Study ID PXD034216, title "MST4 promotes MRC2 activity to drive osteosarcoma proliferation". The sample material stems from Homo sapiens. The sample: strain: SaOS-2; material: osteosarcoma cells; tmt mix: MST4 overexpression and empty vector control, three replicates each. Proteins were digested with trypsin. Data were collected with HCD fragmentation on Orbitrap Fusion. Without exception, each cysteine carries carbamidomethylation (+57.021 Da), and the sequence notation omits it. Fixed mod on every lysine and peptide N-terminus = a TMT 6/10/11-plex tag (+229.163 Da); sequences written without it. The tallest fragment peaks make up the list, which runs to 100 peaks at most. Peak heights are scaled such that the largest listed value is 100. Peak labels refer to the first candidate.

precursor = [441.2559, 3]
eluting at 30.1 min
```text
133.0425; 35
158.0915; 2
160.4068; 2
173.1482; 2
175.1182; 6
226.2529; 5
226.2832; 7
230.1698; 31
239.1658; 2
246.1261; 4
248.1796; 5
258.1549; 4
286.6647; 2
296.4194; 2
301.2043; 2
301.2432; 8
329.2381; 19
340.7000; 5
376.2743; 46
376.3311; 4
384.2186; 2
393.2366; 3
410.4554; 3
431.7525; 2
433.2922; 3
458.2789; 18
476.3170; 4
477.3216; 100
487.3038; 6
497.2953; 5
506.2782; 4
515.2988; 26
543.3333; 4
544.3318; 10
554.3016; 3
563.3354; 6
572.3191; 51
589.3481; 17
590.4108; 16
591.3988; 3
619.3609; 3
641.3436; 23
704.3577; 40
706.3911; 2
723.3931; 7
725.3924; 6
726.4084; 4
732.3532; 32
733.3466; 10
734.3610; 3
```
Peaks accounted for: y1+ +K = 376.2743 | y2+ +T = 477.3216 | y2++ = 239.1658 | y3+ +I = 590.4108 | b1+ +V = 329.2381 | b2+ +E = 458.2789 | b3+ +G = 515.2988 | b4+ +G = 572.3191 | b5+ +C = 732.3532 | b3-H2O+ = 497.2953 | a1+ = 301.2432 | a3+ = 487.3038 | a5+ = 704.3577 | immonium C(cam) = 133.0425 | tag ion = 230.1698
Candidate: VEGGCITK (fairly confident)
Calculated mass: 1320.7477 Da
Precursor error: -1.4 ppm
Neutral mass: 1320.746 Da